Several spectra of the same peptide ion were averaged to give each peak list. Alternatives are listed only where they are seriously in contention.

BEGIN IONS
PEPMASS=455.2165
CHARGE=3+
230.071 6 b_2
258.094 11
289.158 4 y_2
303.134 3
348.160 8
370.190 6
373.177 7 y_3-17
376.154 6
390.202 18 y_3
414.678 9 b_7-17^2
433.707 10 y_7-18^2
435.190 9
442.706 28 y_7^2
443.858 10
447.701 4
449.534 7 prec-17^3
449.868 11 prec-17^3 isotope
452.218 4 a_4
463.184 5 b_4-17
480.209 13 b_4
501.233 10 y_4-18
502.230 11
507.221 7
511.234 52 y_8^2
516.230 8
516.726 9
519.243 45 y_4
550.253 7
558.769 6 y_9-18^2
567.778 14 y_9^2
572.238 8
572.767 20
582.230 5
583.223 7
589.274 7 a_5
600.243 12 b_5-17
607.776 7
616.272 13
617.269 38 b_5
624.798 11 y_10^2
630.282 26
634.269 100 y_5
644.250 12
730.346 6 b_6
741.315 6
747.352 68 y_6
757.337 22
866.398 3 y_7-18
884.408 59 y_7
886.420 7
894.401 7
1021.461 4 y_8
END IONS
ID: DNLHHIDETNR
Probability correct: 99%
Modifications: none; Formula: C55H86N20O21; Calculated mass: 1362.6276 Da; Intensity explained: 70%; Bond coverage: 9 of 10

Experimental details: Sample organism: Zea mays. The method of fragmentation was CID.